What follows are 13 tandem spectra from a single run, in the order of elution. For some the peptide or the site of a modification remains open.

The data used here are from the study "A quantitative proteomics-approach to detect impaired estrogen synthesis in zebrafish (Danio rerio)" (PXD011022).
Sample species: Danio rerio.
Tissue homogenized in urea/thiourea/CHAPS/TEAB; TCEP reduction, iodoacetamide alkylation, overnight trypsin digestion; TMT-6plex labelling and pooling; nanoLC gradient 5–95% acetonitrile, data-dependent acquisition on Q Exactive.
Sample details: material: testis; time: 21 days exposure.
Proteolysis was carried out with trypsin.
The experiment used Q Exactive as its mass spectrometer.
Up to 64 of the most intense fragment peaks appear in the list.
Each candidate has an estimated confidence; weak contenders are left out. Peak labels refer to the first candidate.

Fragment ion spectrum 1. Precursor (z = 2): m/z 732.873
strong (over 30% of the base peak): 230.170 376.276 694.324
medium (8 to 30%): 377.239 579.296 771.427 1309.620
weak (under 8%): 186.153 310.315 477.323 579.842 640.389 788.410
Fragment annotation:
y1 +K(tmt) 376.276
y2 +T 477.323
y3 +Y 640.389
y4 +M 771.427
b1 +(tmt)-F 377.239
b3 +SD 579.296
b4 +D 694.324
intact tag 230.170
Suggested sequence: (tmt)-FSDDMYTK(tmt)
Posterior probability: 0.99
Backbone bonds with an ion: 6 of 7; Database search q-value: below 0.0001; From protein: NAD(P) transhydrogenase, mitochondrial isoform X1 (nnt, A0AC58I8H8); Measured neutral mass: 1463.731 Da

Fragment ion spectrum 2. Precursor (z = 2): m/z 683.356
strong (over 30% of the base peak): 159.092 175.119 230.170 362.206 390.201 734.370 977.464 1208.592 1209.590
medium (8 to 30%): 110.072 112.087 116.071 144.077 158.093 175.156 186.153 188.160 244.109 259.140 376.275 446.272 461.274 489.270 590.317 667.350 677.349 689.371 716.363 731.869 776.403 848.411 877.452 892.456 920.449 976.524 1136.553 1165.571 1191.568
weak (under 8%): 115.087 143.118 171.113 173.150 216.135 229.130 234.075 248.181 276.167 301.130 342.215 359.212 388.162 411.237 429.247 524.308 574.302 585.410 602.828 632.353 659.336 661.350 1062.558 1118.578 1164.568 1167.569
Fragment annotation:
y1 +R 175.119
y2 +T 276.167
y4 +GL 446.272
y5 +W 632.353
y6 +G 689.371
y7 +S 776.403
y8 +T 877.452
y9 +V 976.524
b1 +(tmt)-C(cam) 390.201
b2 +V 489.270
b3 +T 590.317
b4 +S 677.349
b5 +G 734.370
b6 +W 920.449
b7 +G 977.464
y1-NH3 158.093
y2-NH3 259.140
y4-NH3 429.247
b4-H2O 659.336
b5-H2O 716.363
a1 362.206
a2 461.274
a6 892.456
internal GL-CO 143.118
internal GL 171.113
internal GW 244.109
internal GWG 301.130
internal SGWG 388.162
R-NH3 immonium 112.087
W immonium 159.092
intact tag 230.170
Suggested sequence: (tmt)-C(cam)VTSGWGLTR
Posterior probability: 0.99
Backbone bonds with an ion: 9 of 9; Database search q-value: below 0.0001; From protein: chymotrypsin (ctrb.1, Q7SX97); Measured neutral mass: 1364.697 Da

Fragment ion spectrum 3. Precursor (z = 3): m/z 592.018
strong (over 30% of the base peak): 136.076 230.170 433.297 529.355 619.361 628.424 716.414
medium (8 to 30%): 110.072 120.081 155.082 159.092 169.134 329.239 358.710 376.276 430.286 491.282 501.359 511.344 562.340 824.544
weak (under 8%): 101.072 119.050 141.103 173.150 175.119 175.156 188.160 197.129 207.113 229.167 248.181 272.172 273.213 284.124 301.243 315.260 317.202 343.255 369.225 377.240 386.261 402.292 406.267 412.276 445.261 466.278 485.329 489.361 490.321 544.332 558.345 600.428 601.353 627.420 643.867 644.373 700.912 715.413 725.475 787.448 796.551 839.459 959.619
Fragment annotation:
y1 +K(tmt) 376.276
y2 +G 433.297
y3 +E 562.340
y4 +G 619.361
y5 +P 716.414
y5++ 358.710
y6 +A 787.448
b1 +(tmt)-V 329.239
b2 +T 430.286
b3 +V 529.355
b4 +V 628.424
b5 +P 725.475
b6 +V 824.544
y3-H2O 544.332
y4-H2O 601.353
b2-H2O 412.276
b3-H2O 511.344
a1 301.243
a2 402.292
a3 501.359
a4 600.428
a6 796.551
internal PG 155.082
internal VP-CO 169.134
internal VP 197.129
internal PGE 284.124
Y immonium 136.076
intact tag 230.170
Suggested sequence: (tmt)-VTVVPVYAPGEGK(tmt)
Posterior probability: 0.99
Backbone bonds with an ion: 12 of 12; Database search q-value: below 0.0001; From protein: Collagen alpha-1(XII) chain (col12a1a, A0AB32TBL0); Measured neutral mass: 1773.032 Da

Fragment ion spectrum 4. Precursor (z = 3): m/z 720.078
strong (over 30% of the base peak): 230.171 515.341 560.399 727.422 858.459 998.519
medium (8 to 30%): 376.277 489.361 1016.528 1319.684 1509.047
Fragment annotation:
y1 +K(tmt) 376.277
y2 +I 489.361
y3 +A 560.399
b3 +(tmt)-ITA 515.341
b5 +PD 727.422
b6 +M 858.459
b8 +AS 1016.528
b8-H2O 998.519
intact tag 230.171
Suggested sequence: (tmt)-ITAPDMASVAGAANVAIK(tmt)
Posterior probability: 0.90
Backbone bonds with an ion: 7 of 17; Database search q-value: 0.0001; Measured neutral mass: 2157.212 Da

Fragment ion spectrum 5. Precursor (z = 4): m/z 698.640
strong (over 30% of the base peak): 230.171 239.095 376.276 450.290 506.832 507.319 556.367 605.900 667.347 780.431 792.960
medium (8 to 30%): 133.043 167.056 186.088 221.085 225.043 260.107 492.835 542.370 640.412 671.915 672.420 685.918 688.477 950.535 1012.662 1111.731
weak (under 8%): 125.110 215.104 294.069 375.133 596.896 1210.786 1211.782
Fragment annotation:
y1 +K(tmt) 376.276
y2 +M 507.319
y3 +C(cam) 667.347
y4 +I 780.431
y6 +GL 950.535
b2 +(tmt)-TK(tmt) 688.477
b4++ +PN 450.290
b5 +L 1012.662
b5++ 506.832
b6 +V 1111.731
b6++ 556.367
b7 +V 1210.786
b7++ 605.900
b8++ +C(cam) 685.918
b10++ +VD 792.960
b7-H2O++ 596.896
internal QG 186.088
internal VD 215.104
internal VC(cam) 260.107
internal C(cam)VD 375.133
C(cam) immonium 133.043
intact tag 230.171
b7 iso1 1211.782
Suggested sequence: (tmt)-TK(tmt)PNLVVC(cam)VDEQGLIC(cam)MK(tmt)
Posterior probability: 0.99
Backbone bonds with an ion: 12 of 17; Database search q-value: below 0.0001; From protein: Fatty acid binding protein 11a (fabp4a, Q66I80); Measured neutral mass: 2790.531 Da

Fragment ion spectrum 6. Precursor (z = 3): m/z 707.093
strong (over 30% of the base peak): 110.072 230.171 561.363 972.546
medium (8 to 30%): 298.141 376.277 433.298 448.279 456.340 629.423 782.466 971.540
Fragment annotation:
y1 +K(tmt) 376.277
y2 +G 433.298
y4 +PV 629.423
b2 +(tmt)-FA 448.279
b3 +L 561.363
b7 971.540
H immonium 110.072
intact tag 230.171
Suggested sequence: (tmt)-FALPSPEHVLGLPVGK(tmt)
Posterior probability: 0.90
Backbone bonds with an ion: 6 of 15; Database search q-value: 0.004; From protein: NADH-cytochrome b5 reductase (cyb5r1, Q7ZVF8); Measured neutral mass: 2118.257 Da

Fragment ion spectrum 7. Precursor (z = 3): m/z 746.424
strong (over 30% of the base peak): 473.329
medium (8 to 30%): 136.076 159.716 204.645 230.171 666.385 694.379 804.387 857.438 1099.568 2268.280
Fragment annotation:
y2 +PK(tmt) 473.329
b4 694.379
b5 +Y 857.438
b7 +IE 1099.568
a4 666.385
Y immonium 136.076
intact tag 230.171
Suggested sequence: (tmt)-FGPYYIEPVIAGLDPK(tmt)
Posterior probability: 0.90
Backbone bonds with an ion: 4 of 15; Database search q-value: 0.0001; From protein: Proteasome subunit beta (psmb3, Q7ZUJ8); Measured neutral mass: 2236.250 Da

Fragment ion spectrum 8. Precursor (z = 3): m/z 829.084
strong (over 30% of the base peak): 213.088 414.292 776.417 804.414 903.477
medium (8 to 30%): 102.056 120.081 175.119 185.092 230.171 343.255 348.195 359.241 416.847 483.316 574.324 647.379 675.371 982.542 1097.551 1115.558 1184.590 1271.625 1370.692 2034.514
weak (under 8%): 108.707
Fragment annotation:
y1 +R 175.119
y3 +AL 359.241
y8 982.542
y9 +D 1097.551
y10 +S 1184.590
y11 +S 1271.625
y12 +V 1370.692
b1 +(tmt)-I 343.255
b2 +A 414.292
b3 +C(cam) 574.324
b4 +T 675.371
b5 +E 804.414
b6 +V 903.477
b8 +PD 1115.558
a4 647.379
a5 776.417
internal PD-CO 185.092
internal PD 213.088
internal FSL 348.195
E immonium 102.056
F immonium 120.081
intact tag 230.171
Suggested sequence: (tmt)-IAC(cam)TEVPDVSSDFSLFEALR
Posterior probability: 0.99
Backbone bonds with an ion: 13 of 19; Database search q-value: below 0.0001; From protein: Pericentriolar material 1 protein isoform X1 (pcm1, A0AC58GAP5); Measured neutral mass: 2484.230 Da

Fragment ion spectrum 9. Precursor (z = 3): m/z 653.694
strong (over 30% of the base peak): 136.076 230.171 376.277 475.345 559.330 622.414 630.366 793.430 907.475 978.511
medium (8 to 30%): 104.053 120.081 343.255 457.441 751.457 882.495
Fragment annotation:
y1 +K(tmt) 376.277
y2 +V 475.345
y3 +F 622.414
y4 +E 751.457
y5 +M 882.495
b1 +(tmt)-L 343.255
b3 +SE 559.330
b4 +A 630.366
b5 +Y 793.430
b6 +N 907.475
b7 +A 978.511
M immonium 104.053
F immonium 120.081
Y immonium 136.076
intact tag 230.171
Suggested sequence: (tmt)-LSEAYNAVMEFVK(tmt)
Posterior probability: 0.90
Backbone bonds with an ion: 11 of 12; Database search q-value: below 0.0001; From protein: FACT complex subunit (supt16h, A5A4L9); Measured neutral mass: 1958.060 Da

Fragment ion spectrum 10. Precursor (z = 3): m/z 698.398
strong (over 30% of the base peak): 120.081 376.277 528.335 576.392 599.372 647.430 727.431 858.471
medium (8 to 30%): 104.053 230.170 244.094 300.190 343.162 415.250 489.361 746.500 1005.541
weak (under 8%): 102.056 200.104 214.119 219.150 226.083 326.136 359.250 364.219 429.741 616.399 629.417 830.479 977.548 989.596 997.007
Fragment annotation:
y1 +K(tmt) 376.277
y2 +I 489.361
y3 +S 576.392
y4 +A 647.430
y5 +V 746.500
b2 +(tmt)-NA 415.250
b3 +L 528.335
b4 +A 599.372
b5 +Q 727.431
b6 +M 858.471
b7 +F 1005.541
y1-NH3 359.250
y4-H2O 629.417
a6 830.479
a7 977.548
internal AQ 200.104
internal VN 214.119
internal NE-H2O 226.083
internal NE 244.094
internal VNE 343.162
E immonium 102.056
M immonium 104.053
F immonium 120.081
intact tag 230.170
Suggested sequence: (tmt)-NALAQMFVNEVASIK(tmt)
Posterior probability: 0.99
Backbone bonds with an ion: 11 of 14; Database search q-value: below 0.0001; From protein: Pentraxin family member (apcs, A0A8M1Q134); Measured neutral mass: 2092.172 Da

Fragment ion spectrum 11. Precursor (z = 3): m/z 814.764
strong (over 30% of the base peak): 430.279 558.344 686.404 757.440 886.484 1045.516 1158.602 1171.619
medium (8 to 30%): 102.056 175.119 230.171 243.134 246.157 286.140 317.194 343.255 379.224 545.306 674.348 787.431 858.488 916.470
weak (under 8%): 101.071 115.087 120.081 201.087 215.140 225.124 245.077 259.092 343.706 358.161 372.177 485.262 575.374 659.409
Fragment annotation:
y1 +R 175.119
y2 +A 246.157
y3 +A 317.194
y5 +DL 545.306
y6 +E 674.348
y7 +I 787.431
y8 +E 916.470
y9 +E 1045.516
y10 +L 1158.602
b1 +(tmt)-L 343.255
b3 +SQ 558.344
b4 +Q 686.404
b5 +A 757.440
b6 +E 886.484
b9 +LGD 1171.619
a6 858.488
internal AE 201.087
internal EL-CO 215.140
internal EL-H2O 225.124
internal EL 243.134
internal ED 245.077
internal EE 259.092
internal LGD 286.140
internal IED 358.161
internal LEE 372.177
internal ILEE 485.262
Q immonium 101.071
E immonium 102.056
intact tag 230.171
Suggested sequence: (tmt)-LSQQAELGDILEEIEDLAAR
Posterior probability: 0.99
Backbone bonds with an ion: 15 of 19; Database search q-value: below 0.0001; From protein: Dolichyl-diphosphooligosaccharide--protein glycosyltransferase subunit 2 isoform X1 (rpn2, A0AC58GPH3); Measured neutral mass: 2441.270 Da

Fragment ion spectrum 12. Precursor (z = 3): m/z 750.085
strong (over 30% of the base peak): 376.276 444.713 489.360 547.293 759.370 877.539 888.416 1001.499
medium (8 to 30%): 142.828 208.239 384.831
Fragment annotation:
y1 +K(tmt) 376.276
y2 +I 489.360
y6 877.539
b3 +(tmt)-DTT 547.293
b5 +PD 759.370
b6 +E 888.416
b7 +L 1001.499
Suggested sequence: (tmt)-DTTPDELLSAVMSAVIK(tmt)
Posterior probability: 0.90
Backbone bonds with an ion: 7 of 16; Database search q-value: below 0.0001; From protein: 3-ketoacyl-CoA thiolase, peroxisomal (acaa1, Q6GQN6); Measured neutral mass: 2247.233 Da

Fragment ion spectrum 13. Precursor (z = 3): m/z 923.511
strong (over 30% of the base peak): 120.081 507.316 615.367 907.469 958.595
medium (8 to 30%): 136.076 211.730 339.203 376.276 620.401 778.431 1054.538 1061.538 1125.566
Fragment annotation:
y1 +K(tmt) 376.276
y2 +M 507.316
y3 +L 620.401
y6 +PIQ 958.595
b4 615.367
b5 +Y 778.431
b6 +E 907.469
b7 +F 1054.538
internal PIQ 339.203
F immonium 120.081
Y immonium 136.076
Suggested sequence: (tmt)-GSLQYEFATEILQTPIQLMK(tmt)
Posterior probability: 0.45
Also possible: (tmt)-GSLQYEFATEILQTPLQLMK(tmt) (0.45)
Measured neutral mass: 2767.511 Da